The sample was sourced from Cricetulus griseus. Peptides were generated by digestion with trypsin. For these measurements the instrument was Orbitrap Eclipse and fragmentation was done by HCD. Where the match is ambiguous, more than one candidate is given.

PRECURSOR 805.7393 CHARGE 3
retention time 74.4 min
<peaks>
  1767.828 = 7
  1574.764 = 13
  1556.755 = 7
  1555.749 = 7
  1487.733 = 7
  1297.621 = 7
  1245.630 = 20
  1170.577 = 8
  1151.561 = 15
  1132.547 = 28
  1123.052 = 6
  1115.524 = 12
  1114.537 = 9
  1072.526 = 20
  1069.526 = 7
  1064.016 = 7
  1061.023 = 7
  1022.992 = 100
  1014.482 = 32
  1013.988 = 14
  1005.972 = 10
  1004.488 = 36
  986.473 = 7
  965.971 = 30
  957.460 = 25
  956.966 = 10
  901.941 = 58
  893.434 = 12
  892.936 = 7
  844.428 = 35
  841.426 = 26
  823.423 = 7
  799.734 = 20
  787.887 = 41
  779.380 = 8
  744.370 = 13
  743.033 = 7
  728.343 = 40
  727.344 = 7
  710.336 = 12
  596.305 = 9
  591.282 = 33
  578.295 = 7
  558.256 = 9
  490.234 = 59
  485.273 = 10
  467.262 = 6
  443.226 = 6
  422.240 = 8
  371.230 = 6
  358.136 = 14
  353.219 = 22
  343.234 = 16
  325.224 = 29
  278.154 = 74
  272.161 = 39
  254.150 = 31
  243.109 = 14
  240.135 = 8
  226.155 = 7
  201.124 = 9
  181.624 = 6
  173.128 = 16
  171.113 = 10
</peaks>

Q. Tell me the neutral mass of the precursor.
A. The calculation (m/z − 1.00728) × 3 returns 2414.196 Da.

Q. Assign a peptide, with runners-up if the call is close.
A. LGTVNQDLSNQLQYLHTPDMK
ID confidence: 99%

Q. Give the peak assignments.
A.
y17++ 1022.992
y2 278.154
y4 490.234
y15++ 901.941
y13++ 787.887
b3 272.161
y8 1004.488
y14++ 844.428
y5 591.282
y17-NH3++ 1014.482
b3-H2O 254.150
y16++ 965.971
y9 1132.547
y16-NH3++ 957.460
b4-H2O 353.219
prec-H2O+++ 799.734
y18++ 1072.526
y10 1245.630
internal TV-CO 173.128
a4 343.234
y20++ 1151.561
internal NQD 358.136
internal NQ 243.109
y17-H2O++ 1013.988
y12++ 744.370
y15-NH3++ 893.434
y9-NH3 1115.524
b2 171.113
y16-H2O++ 956.966
b5 485.273
internal TV 201.124
y9-H2O 1114.537
b6-NH3 596.305
b11 1170.577
y13-NH3++ 779.380
y18-NH3++ 1064.016
y12 1487.733
y15-H2O++ 892.936
b19++ 1069.526
b19-NH3++ 1061.023
y8-H2O 986.473
y19++ 1123.052
b4 371.230
internal TVNQ 443.226
b5-H2O 467.262

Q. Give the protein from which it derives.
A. EMILIN-2 (I79_019976, G3I8U4), residues 1367 to 1387 (not unique: other genes encoding it, 3).

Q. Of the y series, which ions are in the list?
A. y2, y4, y5, y8, y9, y10, y12, y13, y14, y15, y16, y17, y18, y19 and y20.